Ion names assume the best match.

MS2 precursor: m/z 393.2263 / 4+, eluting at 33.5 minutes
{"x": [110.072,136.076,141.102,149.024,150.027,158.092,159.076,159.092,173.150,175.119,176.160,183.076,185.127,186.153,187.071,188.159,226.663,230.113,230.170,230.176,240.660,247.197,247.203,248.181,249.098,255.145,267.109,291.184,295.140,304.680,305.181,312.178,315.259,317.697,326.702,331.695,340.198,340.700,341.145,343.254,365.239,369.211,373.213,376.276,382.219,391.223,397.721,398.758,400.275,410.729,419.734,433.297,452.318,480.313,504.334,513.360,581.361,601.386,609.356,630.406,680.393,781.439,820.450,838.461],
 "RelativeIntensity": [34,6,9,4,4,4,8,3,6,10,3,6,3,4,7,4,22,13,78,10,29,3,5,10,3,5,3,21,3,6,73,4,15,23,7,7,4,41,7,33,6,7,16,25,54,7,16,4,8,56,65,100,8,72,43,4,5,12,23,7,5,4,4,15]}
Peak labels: 376.28 is y1 +K(+229.16), 433.30 is y2 +G, 504.33 is y3 +A, 601.39 is y4 +P, 343.25 is b1 +(+229.16)-I, 480.31 is b2 +H, 240.66 is b2++, 609.36 is b3 +E, 305.18 is b3++, 680.39 is b4 +A, 340.70 is b4++, 781.44 is b5 +T, 391.22 is b5++, 838.46 is b6 +G, 419.73 is b6++, 331.70 is b4-H2O++, 382.22 is b5-H2O++, 820.45 is b6-H2O, 410.73 is b6-H2O++, 315.26 is a1, 452.32 is a2, 581.36 is a3, 159.08 is internal TG, 230.11 is internal ATG, 249.10 is internal HE-H2O, 267.11 is internal HE, 110.07 is Imm-H, 230.17 is whole tag
Proposed peptide: (+229.16)-IHEATGMPAGK(+229.16) (99%)
Elemental formula: C63[13C]8H118N16[15N]2O19S
Precursor error: +0.7 ppm
Backbone bonds with an ion: 10 of 10
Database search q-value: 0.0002
Source protein: Splicing factor 3A subunit 1 (SF3A1, Q15459)
Order not shown by the fragments: none

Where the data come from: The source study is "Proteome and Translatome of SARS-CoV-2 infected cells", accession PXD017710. This sample is of Homo sapiens origin. Conditions of this sample: run type: fraction series; material: cells; fraction: 5. Protein digestion was performed with trypsin. How were the spectra acquired? On Q Exactive HF, using HCD.